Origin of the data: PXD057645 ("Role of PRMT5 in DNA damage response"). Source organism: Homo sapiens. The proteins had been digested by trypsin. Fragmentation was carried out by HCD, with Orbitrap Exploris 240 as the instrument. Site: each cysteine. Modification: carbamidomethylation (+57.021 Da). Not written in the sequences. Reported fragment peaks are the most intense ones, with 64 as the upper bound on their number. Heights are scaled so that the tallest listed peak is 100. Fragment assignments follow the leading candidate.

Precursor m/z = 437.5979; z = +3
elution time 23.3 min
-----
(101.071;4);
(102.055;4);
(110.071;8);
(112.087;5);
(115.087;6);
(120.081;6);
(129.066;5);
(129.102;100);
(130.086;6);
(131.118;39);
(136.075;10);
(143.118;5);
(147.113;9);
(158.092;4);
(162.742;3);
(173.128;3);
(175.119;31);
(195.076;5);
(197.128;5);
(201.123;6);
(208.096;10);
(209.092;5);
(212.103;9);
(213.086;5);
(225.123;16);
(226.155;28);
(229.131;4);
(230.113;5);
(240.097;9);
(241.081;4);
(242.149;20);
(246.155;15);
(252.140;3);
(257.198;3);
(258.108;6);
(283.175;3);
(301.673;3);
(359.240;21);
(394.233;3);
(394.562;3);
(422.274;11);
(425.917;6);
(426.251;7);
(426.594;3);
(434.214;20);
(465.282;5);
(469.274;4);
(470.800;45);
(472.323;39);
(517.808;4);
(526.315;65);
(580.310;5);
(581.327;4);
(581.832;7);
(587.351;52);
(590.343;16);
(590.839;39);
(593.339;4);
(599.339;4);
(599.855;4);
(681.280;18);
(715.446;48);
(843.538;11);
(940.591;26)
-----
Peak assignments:
m/z 526.315: y9-18^2
m/z 587.351: y5
m/z 715.446: y6
m/z 470.800: y8^2
m/z 590.839: y10-17^2
m/z 472.323: y4
m/z 175.119: y1
m/z 226.155: int PK
m/z 940.591: y8
m/z 359.240: y3
m/z 242.149: b2
m/z 225.123: b2-17
m/z 590.343: y10-18^2
m/z 246.155: y2
m/z 422.274: y7^2
m/z 843.538: y7
m/z 240.097: int QE-18
m/z 258.108: int QE
m/z 230.113: int QE-28
m/z 112.087: immonium R-17
m/z 158.092: y1-17
m/z 101.071: immonium Q
m/z 229.131: y2-17
m/z 102.055: immonium E
m/z 469.274: int PKKD
m/z 257.198: int KK
Putative IDs:
1. LQEPKKDLIAR (prob. 99%)
Chemical formula: C58H103N17O17
Calculated monoisotopic mass: 1309.7718 Da
Bonds covered: 9 of 10
Protein: Phosphorylated adapter RNA export protein (PHAX, Q9H814)
Position in protein: 238-248
Species: Homo sapiens
Order not shown by the fragments: L1-Q2